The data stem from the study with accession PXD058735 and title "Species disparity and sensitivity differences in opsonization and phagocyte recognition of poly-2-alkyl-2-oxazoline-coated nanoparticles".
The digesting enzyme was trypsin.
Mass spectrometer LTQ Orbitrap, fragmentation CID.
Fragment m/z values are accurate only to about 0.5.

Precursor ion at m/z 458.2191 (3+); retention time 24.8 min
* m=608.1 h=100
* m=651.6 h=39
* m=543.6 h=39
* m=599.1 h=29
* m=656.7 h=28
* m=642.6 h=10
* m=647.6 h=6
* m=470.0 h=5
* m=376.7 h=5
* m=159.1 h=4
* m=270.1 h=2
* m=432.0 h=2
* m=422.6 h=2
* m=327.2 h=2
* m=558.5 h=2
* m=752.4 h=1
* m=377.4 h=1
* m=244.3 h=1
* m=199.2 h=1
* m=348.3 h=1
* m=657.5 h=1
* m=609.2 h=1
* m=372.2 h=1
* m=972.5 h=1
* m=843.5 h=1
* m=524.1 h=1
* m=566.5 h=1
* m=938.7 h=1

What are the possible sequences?
ASEFWGHWQPK
Estimated probability: 0.99
Other possibilities: n/a

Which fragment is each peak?
270.1 [b3-H2O+] | 376.7 [y6++] | 470.0 [y7++] | 543.6 [y8++] | 599.1 [y9-H2O++] | 608.1 [y9++] | 642.6 [y10-H2O++] | 651.6 [y10++] | 752.4 [y6+]